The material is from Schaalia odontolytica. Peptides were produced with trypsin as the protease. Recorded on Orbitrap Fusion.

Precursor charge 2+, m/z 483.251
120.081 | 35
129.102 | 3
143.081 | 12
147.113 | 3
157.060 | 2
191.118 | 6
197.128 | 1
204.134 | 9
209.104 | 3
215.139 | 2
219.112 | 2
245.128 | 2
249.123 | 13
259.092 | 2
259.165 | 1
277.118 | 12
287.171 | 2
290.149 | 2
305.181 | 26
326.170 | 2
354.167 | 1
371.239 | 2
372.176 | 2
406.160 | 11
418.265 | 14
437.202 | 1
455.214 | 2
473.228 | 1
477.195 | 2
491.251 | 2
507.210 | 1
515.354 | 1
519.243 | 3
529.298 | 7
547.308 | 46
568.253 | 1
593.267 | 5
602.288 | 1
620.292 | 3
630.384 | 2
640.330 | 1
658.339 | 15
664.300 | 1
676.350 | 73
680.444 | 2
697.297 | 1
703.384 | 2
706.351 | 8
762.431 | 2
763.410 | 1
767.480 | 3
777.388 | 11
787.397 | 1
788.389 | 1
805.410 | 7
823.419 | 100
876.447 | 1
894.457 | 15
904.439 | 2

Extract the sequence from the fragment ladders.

Since the precursor at m/z 483.251 has charge 2+, its neutral mass is 964.487 Da.

y ions, from the C-terminus, starting at water plus a proton (19.018):
y1 147.113: +128.095 = K
y2 204.134: +57.021 = G
y3 305.181: +101.047 = T
y4 418.265: +113.084 = L/I
y5 547.308: +129.043 = E
y6 676.350: +129.042 = E
y7 823.419: +147.069 = F
y8 894.457: +71.038 = A
Step from the last y ion to MH+: 71.04 = A

Beginning at a proton (1.007), read the b ions from the N-terminus:
b2 143.081: +142.074 = a gap consistent with A + A
b3 290.149: +147.068 = F

Matched to AAFEEITGK, 964.487 Da calc. The masses do not tell L from I, so that choice is not read from the ladders.

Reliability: confident, 99%
Peak identities: {"y7": 823.419, "y6": 676.350, "y5": 547.308, "imm(F)": 120.081, "y3": 305.181, "y8": 894.457, "y6-H2O": 658.339, "y4": 418.265, "int(FE-CO)": 249.123, "int(FE)": 277.118, "b2": 143.081, "int(FEE)": 406.160, "y2": 204.134, "y7-H2O": 805.410, "y5-H2O": 529.298, "int(AF-CO)": 191.118, "y1": 147.113, "int(FEEI)": 519.243, "y1-H2O": 129.102, "b3": 290.149, "int(EE)": 259.092, "int(AF)": 219.112, "int(AFEE)": 477.195, "int(EEI)": 372.176, "int(IT)": 215.139, "y3-H2O": 287.171, "y8-H2O": 876.447, "int(EEI-H2O)": 354.167, "int(IT-H2O)": 197.128, "int(EEIT)": 473.228}